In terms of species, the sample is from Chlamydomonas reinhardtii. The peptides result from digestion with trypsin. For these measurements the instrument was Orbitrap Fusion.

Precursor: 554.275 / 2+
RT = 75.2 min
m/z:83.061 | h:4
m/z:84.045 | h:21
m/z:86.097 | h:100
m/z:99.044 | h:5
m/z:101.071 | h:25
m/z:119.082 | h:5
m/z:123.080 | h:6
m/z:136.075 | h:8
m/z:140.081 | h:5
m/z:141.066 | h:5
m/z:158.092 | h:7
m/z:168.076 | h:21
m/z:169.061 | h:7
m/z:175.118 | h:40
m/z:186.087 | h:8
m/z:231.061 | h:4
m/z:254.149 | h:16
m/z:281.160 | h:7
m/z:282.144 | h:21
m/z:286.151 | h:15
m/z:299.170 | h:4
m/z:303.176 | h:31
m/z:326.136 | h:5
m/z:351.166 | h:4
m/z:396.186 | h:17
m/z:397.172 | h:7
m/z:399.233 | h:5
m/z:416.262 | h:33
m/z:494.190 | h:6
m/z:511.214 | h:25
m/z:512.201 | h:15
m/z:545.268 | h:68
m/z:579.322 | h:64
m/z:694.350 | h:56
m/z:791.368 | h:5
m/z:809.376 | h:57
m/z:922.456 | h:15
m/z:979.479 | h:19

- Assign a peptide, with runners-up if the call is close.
  1) QGLDDYLQR (0.99)

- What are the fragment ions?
  175.118 (y1), 303.176 (y2), 416.262 (y3), 579.322 (y4), 694.350 (y5), 809.376 (y6), 922.456 (y7), 979.479 (y8), 186.087 (b2), 299.170 (b3), 286.151 (y2-NH3), 399.233 (y3-NH3), 791.368 (y6-H2O), 168.076 (b2-H2O), 169.061 (b2-NH3), 281.160 (b3-H2O), 282.144 (b3-NH3), 396.186 (b4-H2O), 397.172 (b4-NH3), 511.214 (b5-H2O), 512.201 (b5-NH3), 101.071 (a1), 158.092 (a2), 545.268 (precursor-H2O^2), 231.061 (internal DD), 84.045 (immonium Q-NH3), 86.097 (immonium L/I), 136.075 (immonium Y)

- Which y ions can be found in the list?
  y1, y2, y3, y4, y5, y6, y7 and y8.